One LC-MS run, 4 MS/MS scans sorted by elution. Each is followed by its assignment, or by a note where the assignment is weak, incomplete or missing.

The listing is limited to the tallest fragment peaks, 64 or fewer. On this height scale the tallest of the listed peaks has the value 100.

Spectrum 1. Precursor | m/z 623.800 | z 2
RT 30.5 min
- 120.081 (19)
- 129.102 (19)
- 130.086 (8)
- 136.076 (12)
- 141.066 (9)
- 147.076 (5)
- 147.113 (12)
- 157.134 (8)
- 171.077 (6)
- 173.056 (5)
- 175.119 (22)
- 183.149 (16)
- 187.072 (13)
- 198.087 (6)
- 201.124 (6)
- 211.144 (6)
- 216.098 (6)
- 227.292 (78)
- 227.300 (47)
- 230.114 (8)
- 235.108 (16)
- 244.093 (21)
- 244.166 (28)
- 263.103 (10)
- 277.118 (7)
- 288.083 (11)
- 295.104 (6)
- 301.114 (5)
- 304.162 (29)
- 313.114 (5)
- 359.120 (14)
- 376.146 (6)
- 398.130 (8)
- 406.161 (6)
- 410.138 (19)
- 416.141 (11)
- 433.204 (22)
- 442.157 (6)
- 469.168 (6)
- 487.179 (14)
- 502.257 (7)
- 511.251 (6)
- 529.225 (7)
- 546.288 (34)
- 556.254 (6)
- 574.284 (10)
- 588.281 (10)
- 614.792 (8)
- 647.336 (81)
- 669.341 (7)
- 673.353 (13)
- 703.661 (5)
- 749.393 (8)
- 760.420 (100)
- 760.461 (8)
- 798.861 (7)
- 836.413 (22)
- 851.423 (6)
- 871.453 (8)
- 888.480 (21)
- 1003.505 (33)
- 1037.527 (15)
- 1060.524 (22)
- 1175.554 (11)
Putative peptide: ADGN(deam)QLTLEER (99%)
Identified fragments:
int DG	173.06
y1	175.12
b2	187.07
a3	216.10
b3	244.09
int DGN(deam)	288.08
int GN(deam)Q	301.11
y2	304.16
b4	359.12
int DGN(deam)Q	416.14
y3	433.20
b5-H2O	469.17
b5	487.18
y8²⁺	502.26
y4	546.29
y10²⁺	588.28
prec-H2O²⁺	614.79
y5	647.34
y6	760.42
y7-NH3	871.45
y7	888.48
y8	1003.51
y9	1060.52
y10	1175.55

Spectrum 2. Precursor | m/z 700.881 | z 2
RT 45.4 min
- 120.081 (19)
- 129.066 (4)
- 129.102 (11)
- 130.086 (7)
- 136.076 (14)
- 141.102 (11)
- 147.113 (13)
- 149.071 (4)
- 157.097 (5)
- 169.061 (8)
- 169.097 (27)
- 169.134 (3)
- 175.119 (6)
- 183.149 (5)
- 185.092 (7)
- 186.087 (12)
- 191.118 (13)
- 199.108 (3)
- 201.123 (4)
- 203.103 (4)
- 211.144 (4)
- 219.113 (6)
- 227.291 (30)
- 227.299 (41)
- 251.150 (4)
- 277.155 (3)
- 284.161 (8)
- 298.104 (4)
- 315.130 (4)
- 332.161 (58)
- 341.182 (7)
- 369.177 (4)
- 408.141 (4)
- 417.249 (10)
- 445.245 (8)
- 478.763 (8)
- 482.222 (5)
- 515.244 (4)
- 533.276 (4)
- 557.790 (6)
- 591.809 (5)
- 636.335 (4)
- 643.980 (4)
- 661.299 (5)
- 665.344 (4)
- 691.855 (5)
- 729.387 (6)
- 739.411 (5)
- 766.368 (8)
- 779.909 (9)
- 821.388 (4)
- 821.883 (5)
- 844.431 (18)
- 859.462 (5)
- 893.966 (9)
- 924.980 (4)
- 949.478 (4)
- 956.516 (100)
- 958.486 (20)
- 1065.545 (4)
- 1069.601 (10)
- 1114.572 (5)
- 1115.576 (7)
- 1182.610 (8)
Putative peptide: PAYLPTQQDVLR (70%); else none of these (30%)
Identified fragments:
imm(Y)	136.08
a2	141.10
b2	169.10
y1	175.12
b3	332.16
a4	417.25
b4	445.25
y8²⁺	478.76
y7	859.46
y8	956.52
y9	1069.60

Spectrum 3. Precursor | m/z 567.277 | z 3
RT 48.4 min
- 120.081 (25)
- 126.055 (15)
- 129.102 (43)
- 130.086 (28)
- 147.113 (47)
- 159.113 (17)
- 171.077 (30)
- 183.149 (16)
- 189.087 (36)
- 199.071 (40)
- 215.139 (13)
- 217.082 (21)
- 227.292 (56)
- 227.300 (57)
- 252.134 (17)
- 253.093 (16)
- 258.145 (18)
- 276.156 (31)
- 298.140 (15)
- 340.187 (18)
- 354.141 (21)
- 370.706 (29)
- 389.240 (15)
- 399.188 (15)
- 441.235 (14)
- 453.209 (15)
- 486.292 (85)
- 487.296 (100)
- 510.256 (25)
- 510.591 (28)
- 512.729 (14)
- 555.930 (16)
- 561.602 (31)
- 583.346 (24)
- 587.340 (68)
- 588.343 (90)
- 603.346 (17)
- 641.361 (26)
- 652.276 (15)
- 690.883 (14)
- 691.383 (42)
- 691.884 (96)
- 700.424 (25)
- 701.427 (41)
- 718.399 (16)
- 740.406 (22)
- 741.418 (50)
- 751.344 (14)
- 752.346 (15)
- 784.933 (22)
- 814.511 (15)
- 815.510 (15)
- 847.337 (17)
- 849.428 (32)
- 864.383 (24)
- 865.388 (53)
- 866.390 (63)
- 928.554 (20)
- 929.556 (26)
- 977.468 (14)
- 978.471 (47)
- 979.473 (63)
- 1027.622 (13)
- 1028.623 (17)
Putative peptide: NGHEFDFIHDVNKK (75%); else none of these (25%)
Identified fragments:
imm(F)	120.08
y1-H2O	129.10
y1-NH3	130.09
y1	147.11
y6²⁺	370.71
y12³⁺	510.26
y12³⁺+i	510.59
prec-NH3³⁺	561.60
y5	603.35
y6	740.41
b7	847.34

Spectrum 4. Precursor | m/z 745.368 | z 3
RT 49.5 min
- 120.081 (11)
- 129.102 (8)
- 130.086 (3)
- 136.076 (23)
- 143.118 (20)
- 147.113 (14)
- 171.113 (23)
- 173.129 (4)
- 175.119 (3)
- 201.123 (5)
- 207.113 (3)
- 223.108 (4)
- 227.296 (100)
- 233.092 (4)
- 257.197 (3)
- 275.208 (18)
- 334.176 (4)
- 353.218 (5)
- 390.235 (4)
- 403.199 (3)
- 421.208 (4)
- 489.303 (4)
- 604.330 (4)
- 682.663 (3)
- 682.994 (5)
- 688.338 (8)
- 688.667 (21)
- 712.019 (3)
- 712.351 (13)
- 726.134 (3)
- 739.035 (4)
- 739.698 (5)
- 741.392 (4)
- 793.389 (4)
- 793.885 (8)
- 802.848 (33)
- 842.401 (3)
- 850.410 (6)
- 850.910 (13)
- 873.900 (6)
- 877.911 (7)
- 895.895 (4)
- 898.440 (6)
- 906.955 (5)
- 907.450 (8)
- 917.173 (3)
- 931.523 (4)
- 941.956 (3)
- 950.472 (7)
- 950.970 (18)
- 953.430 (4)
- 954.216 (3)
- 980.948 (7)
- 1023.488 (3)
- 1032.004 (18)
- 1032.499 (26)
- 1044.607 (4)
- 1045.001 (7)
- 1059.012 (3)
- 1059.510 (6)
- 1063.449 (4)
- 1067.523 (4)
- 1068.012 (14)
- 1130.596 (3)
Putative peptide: VAYSLNGHEFDFIHDVN(deam)KK (99%)
Identified fragments:
imm(F)	120.08
y1-H2O	129.10
y1-NH3	130.09
imm(Y)	136.08
a2	143.12
y1	147.11
b2	171.11
int SL-CO	173.13
int SL	201.12
y2-H2O	257.20
y2	275.21
b3	334.18
y3	390.24
b4-H2O	403.20
b4	421.21
y4	489.30
y5	604.33
y17³⁺	688.67
prec-NH3³⁺	739.70
y6	741.39
y13²⁺	793.89
y14²⁺	850.91
y15-H2O²⁺	898.44
y15²⁺	907.45
y16-H2O²⁺	941.96
y16²⁺	950.97
y17-H2O²⁺	1023.49
y17²⁺	1032.50
y18-H2O²⁺	1059.01
y18-NH3²⁺	1059.51
y18²⁺	1068.01

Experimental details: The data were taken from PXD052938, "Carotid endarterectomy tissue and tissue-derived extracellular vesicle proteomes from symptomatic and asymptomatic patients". Sample origin: Homo sapiens. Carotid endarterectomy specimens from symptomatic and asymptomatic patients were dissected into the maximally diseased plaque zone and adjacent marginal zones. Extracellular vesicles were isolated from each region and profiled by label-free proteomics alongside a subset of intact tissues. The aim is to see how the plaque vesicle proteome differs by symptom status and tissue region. Enzymatic digestion was performed using trypsin. Note that the data were acquired on Orbitrap Exploris 480 with HCD fragmentation.